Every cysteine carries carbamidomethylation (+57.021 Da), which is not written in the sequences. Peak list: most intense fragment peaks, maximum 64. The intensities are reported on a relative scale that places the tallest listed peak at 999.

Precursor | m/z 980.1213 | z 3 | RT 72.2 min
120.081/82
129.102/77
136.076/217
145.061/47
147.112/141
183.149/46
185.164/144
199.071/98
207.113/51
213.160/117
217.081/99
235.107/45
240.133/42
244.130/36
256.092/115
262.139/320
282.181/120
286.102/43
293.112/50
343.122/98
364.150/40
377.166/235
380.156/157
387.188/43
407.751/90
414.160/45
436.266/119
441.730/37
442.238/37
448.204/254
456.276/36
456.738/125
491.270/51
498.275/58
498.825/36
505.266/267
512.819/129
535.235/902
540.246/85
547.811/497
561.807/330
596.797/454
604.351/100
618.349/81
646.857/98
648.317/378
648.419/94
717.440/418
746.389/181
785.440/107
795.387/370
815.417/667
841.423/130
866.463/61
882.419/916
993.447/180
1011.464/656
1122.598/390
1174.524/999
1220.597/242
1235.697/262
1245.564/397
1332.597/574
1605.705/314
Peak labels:
immonium F 120.08
y1-H2O 129.10
immonium Y 136.08
int. GS 145.06
y1 147.11
a2 185.16
int. SE-H2O 199.07
int. AY-CO 207.11
b2 213.16
int. SE 217.08
int. AY 235.11
y2-H2O 244.13
y2 262.14
b3-H3PO4 282.18
int. YE 293.11
int. AYE 364.15
y3 377.17
b3 380.16
int. IGSE 387.19
y4 448.20
b8-H3PO4^2+ 456.74
b9-H3PO4^2+ 505.27
y5 535.24
b10-H3PO4^2+ 561.81
b11-H3PO4^2+ 618.35
b12-H3PO4^2+ 646.86
y6 648.32
b6-H3PO4 648.42
b6 746.39
y7 795.39
b7-H3PO4 815.42
y8 882.42
y9-H2O 993.45
y9 1011.46
b10-H3PO4 1122.60
y10 1174.52
b10 1220.60
b11-H3PO4 1235.70
y11 1245.56
y12 1332.60
y15 1605.71
Sequence: VLS[+79.9663]PLRS[+79.9663]PPLIGSESAYESFLSADDK
Estimated probability: 99%
Other possibilities: -
Mods: phosphorylation on S3 and phosphorylation on S7 | Monoisotopic mass: 2937.3450 Da | Observed mass: 2937.342 Da | Order taken from the database: V1-L2, P4-R6, S7-L10, G12-E14

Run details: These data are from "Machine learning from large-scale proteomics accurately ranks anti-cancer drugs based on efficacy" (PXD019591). The sample derives from Homo sapiens. Experimental condition: material: cancer cell line. The proteins had been digested by trypsin. For these measurements the instrument was Q Exactive Plus.